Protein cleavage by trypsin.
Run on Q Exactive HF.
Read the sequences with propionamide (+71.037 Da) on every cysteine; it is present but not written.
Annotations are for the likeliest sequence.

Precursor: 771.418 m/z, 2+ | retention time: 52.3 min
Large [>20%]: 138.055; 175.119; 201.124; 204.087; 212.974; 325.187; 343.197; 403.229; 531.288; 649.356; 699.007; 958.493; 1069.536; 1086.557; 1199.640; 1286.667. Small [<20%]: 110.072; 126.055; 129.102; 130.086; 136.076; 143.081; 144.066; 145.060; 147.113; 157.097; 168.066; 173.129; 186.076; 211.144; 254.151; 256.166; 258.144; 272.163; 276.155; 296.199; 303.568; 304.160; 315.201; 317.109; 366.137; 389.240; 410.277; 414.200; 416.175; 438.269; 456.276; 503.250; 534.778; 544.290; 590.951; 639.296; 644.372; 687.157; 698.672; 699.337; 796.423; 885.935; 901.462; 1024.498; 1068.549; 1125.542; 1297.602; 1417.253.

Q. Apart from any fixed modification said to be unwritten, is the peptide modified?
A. Modifications to report: none.

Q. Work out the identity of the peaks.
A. {"175.119": "y1 +R", "304.160": "y2 +E", "403.229": "y3 +V", "531.288": "y4 +Q", "644.372": "y5 +L", "958.493": "y8 +GEQ", "1086.557": "y9 +Q", "1199.640": "y10 +L", "1286.667": "y11 +S", "143.081": "b2 +AA", "256.166": "b3 +I", "343.197": "b4 +S", "456.276": "b5 +L", "1068.549": "y9-18", "1069.536": "y9-17", "534.778": "y9-18^2", "325.187": "b4-18", "438.269": "b5-18", "315.201": "a4", "173.129": "internal-IS-28", "201.124": "internal-IS"}

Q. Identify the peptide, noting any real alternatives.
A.
* AAISLQGEQLQVER: 0.99
Looks chimeric with: VGSGDTNNFPYLEK, charge 2, m/z 770.87; its peaks: y1 147.113, b2 157.097, y2 276.155, y3 389.240, b5 416.175, y5 649.356, y6 796.423, y11 1297.602